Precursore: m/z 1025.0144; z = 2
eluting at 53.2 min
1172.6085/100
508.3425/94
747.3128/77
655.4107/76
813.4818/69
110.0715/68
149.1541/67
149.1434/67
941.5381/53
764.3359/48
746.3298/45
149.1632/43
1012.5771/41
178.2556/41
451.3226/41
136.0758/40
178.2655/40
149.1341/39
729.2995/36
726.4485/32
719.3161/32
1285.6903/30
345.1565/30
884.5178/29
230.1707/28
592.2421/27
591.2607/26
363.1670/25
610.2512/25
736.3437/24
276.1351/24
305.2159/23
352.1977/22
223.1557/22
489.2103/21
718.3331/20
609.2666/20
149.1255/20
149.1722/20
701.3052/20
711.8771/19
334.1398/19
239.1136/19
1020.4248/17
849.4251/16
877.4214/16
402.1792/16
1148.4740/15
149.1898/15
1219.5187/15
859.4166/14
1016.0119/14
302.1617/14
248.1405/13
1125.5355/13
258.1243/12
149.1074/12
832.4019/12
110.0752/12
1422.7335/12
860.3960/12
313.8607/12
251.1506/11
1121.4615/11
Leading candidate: QFSYTHIC[+57.0215]AGASAFGK[+304.2071] - confident, 99%
Modified residues: carbamidomethylation on C8 and a TMTpro tag on K16; Molecular formula: C86[13C]7H138N22[15N]2O26S; Monoisotopic mass: 2048.0110 Da; Backbone bonds with an ion: 13 of 15; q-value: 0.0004; Protein: Electron transfer flavoprotein subunit alpha, mitochondrial (Etfa, Q99LC5); Residues: 102-117; Residues whose order the peaks leave open: Q1-F2, Y4-T5
Fragment assignments: 110.0715 Imm-H, 136.0758 Imm-Y, 223.1557 HI-CO internal, 239.1136 TH internal, 248.1405 a2, 251.1506 HI internal, 258.1243 b2-H2O, 276.1351 b2, 305.2159 cleaved tag, 345.1565 b3-H2O, 352.1977 THI internal, 363.1670 b3, 402.1792 YTH internal, 451.3226 y1, 489.2103 SYTH internal, 508.3425 y2, 609.2666 b5-H2O, 610.2512 b5-NH3, 655.4107 y3, 711.8771 y11++, 726.4485 y4, 736.3437 a6, 746.3298 b6-H2O, 747.3128 b6-NH3, 764.3359 b6, 813.4818 y5, 849.4251 a7, 859.4166 b7-H2O, 860.3960 b7-NH3, 877.4214 b7, 884.5178 y6, 941.5381 y7, 1012.5771 y8, 1016.0119 prec-H2O++, 1020.4248 b8-NH3, 1172.6085 y9, 1219.5187 b11-NH3, 1285.6903 y10

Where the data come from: Origin (species): Mus musculus. Conditions of this sample: material: heart. Enzyme used for proteolysis: trypsin. The measurements used Orbitrap Fusion Lumos as the mass spectrometer and HCD for fragmentation.